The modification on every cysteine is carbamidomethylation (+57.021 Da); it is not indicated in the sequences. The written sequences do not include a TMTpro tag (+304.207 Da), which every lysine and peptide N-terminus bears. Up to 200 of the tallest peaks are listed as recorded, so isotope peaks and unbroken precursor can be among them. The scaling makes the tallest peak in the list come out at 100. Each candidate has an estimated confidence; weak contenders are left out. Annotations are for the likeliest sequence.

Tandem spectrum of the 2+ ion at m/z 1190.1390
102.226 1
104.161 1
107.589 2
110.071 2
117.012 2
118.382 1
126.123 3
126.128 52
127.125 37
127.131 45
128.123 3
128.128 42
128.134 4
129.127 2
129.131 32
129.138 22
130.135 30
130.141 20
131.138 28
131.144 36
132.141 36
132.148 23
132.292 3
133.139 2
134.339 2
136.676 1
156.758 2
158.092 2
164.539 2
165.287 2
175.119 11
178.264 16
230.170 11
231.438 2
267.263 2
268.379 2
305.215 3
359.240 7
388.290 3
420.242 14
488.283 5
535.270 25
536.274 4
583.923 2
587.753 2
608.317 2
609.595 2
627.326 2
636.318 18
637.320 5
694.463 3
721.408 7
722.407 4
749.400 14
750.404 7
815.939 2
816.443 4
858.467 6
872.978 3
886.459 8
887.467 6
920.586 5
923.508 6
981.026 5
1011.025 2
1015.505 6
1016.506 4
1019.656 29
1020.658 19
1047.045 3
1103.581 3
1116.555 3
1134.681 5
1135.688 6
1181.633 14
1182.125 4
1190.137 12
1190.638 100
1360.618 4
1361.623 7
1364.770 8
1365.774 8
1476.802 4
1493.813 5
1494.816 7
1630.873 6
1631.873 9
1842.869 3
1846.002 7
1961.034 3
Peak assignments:
110.071: immonium H
126.123: reporter
126.128: reporter
127.125: reporter
127.131: reporter
128.123: reporter
128.128: reporter
128.134: reporter
129.127: reporter
129.131: reporter
129.138: reporter
130.135: reporter
130.141: reporter
131.138: reporter
131.144: reporter
132.141: reporter
132.148: reporter
133.139: reporter
158.092: y1-NH3
175.119: y1
305.215: whole tag
359.240: y3
420.242: b1
488.283: y4
535.270: b2
536.274: b2 13C
608.317: a3
636.318: b3
637.320: b3 13C
721.408: a4
722.407: a4 13C
749.400: b4
750.404: b4 13C
815.939: y11++
816.443: y11++ 13C
858.467: a5
886.459: b5
887.467: b5 13C
920.586: y5
1011.025: b12++
1015.505: b6
1016.506: b6 13C
1019.656: y6
1020.658: y6 13C
1116.555: b7
1134.681: y7
1135.688: y7 13C
1181.633: p-NH3++
1182.125: p-NH3++ 13C
1190.137: p++
1360.618: b9
1364.770: y9
1365.774: y9 13C
1493.813: y10
1494.816: y10 13C
1630.873: y11
1631.873: y11 13C
Peptide candidates:
- DDTLHETEDVKEAIR (0.99)
Elemental formula: C89[13C]14H169N23[15N]4O36
Calculated mass: 2378.2575 Da
Precursor mass error: +2.5 ppm
Intensity explained: 78%
Bond coverage: 13 of 14
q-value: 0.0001
Protein match: Cytochrome b-c1 complex subunit 7 (Uqcrb, Q9D855)
Organism: Mus musculus
Order not fixed by the main ion series: A13-I14

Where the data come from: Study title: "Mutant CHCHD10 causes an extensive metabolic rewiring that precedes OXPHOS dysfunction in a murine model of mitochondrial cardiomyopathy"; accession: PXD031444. Source species: Mus musculus. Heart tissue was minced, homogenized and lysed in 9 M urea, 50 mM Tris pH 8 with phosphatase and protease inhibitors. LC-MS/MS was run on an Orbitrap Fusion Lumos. Conditions of this sample: material: heart. Peptides were produced with trypsin as the protease. MS instrument: Orbitrap Fusion Lumos | fragmentation: HCD.